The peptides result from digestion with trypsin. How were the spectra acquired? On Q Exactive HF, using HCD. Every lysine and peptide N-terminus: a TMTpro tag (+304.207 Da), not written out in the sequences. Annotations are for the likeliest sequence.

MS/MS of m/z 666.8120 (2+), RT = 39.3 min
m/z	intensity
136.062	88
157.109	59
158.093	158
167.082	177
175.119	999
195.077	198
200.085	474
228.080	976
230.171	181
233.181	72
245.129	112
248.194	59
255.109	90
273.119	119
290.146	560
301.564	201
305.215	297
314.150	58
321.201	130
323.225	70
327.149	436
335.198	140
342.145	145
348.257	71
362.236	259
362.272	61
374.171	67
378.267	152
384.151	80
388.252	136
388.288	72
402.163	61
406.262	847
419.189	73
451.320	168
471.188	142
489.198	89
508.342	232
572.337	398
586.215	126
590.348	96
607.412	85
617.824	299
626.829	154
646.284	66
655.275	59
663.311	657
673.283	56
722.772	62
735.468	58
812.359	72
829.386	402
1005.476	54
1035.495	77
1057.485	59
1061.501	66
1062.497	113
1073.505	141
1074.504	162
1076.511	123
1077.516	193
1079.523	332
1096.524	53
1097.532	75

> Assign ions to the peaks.
175.119 -> y1 +R | 290.146 -> y2 +D | 419.189 -> y3 +E | 663.311 -> y5 +PF | 406.262 -> b1 +T | 157.109 -> y1-H2O | 158.093 -> y1-NH3 | 273.119 -> y2-NH3 | 402.163 -> y3-NH3 | 646.284 -> y5-NH3 | 829.386 -> y7-H3PO4 | 572.337 -> b3-H3PO4 | 378.267 -> a1 | 617.824 -> parent-H3PO4^2+ | 374.171 -> int PFE | 489.198 -> int PFED | 305.215 -> whole tag

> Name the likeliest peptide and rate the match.
TPS[Phospho]PFEDR
Assignment confidence: almost certain

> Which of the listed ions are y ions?
y1, y2, y3 and y5.

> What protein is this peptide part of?
Leucine-rich repeat-containing protein 7 (Lrrc7, Q80TE7), residues 848 to 855.

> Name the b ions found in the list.
b1.